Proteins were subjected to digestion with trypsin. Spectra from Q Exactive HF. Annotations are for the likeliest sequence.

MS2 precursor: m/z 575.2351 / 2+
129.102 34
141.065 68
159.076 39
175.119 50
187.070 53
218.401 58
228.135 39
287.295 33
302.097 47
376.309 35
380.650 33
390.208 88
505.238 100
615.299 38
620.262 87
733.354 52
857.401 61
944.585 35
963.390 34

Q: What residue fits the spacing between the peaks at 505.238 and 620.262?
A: Observed difference: 115.024. Matching residue: aspartate (D). Residue mass: 115.027.

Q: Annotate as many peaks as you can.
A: 175.12 -> y1, 390.21 -> y4, 505.24 -> y5, 620.26 -> y6, 733.35 -> y7, 963.39 -> y9, 187.07 -> b2, 302.10 -> b3, 159.08 -> a2

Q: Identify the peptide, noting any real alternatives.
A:
1. ADDDLDDGSAR, confident, 99%

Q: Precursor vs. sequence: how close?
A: Taking 575.2364 as the calculated m/z, the error equals -2.2 ppm.

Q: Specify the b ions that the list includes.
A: b2 and b3.

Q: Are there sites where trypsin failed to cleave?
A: None present.

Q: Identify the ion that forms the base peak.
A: What appears at m/z 505.238 is y5, namely the last 5 residues (DGSAR), charge 1+.